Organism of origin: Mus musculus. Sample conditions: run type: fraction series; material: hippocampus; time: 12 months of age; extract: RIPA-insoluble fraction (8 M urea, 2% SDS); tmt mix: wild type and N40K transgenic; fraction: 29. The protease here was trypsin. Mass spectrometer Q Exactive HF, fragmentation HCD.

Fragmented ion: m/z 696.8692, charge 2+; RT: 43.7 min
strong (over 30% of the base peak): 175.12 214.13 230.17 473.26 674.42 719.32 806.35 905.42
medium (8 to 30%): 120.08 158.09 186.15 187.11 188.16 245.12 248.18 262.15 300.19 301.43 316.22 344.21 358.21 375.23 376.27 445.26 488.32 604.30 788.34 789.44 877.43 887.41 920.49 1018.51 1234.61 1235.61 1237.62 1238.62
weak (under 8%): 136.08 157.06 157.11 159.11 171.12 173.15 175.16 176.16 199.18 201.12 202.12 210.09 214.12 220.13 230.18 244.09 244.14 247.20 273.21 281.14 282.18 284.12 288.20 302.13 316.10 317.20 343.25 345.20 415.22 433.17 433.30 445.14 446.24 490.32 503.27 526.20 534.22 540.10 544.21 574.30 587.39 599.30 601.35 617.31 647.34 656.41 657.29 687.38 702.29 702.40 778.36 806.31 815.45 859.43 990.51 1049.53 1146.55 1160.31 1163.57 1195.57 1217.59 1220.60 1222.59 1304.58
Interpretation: [+229.1629]-NEMDSVIISR
ID confidence: 0.99
Other possibilities: none in contention
Modifications: a TMT 6/10/11-plex tag on the N-terminus
Chemical formula: C55[13C]4H102N15[15N]O20S
Theoretical neutral mass: 1391.7282 Da
Share of listed intensity explained: 71%
Backbone bonds with an ion: 9 of 9
Protein's organism: Mus musculus
Measured neutral mass: 1391.724 Da
Residues whose order the peaks leave open: none
Identified fragments: y1 = 175.12, y2 = 262.15, y3 = 375.23, y4 = 488.32, y5 = 587.39, y6 = 674.42, y7 = 789.44, y8 = 920.49, y9 = 1049.53, b1 = 344.21, b2 = 473.26, b3 = 604.30, b4 = 719.32, b5 = 806.35, b6 = 905.42, b7 = 1018.51, y1-H2O = 157.11, y1-NH3 = 158.09, y2-H2O = 244.14, y2-NH3 = 245.12, y3-NH3 = 358.21, y6-H2O = 656.41, b4-NH3 = 702.29, b5-H2O = 788.34, b6-H2O = 887.41, a1 = 316.22, a2 = 445.26, a5 = 778.36, a6 = 877.43, a7 = 990.51, internal SV-CO = 159.11, internal SV = 187.11, internal IS = 201.12, internal SVI-H2O = 282.18, internal DSV-H2O = 284.12, internal SVI = 300.19, internal DSV = 302.13, internal DSVI = 415.22, internal MDSV = 433.17, cleaved tag = 230.17